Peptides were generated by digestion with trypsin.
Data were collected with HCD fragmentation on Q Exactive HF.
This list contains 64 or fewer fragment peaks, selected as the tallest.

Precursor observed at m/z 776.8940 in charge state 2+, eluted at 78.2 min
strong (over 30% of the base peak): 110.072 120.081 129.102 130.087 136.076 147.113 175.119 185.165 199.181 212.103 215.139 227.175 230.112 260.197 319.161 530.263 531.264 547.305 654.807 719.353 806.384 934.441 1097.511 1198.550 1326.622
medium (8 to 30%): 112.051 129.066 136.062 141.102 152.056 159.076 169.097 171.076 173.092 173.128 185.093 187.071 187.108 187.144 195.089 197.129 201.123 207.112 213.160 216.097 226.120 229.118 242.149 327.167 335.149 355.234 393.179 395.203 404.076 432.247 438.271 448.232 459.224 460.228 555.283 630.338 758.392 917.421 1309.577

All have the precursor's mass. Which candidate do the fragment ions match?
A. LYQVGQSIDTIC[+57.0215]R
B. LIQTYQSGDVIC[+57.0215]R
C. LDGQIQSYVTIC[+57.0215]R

Answer: B
Totals of matched b and y ions: 3 for A, 12 for B and 4 for C.

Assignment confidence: 99%
Ions assigned: y1 175.12, y2 335.15, y3 448.23, y4 547.31, y6 719.35, y7 806.38, y8 934.44, y9 1097.51, y10 1198.55, y11 1326.62, b2 227.18, b3 355.23, y8-NH3 917.42, y11-NH3 1309.58, y11-H2O^2 654.81, b4-H2O 438.27, a2 199.18, internal QTY 393.18, imm. Y 136.08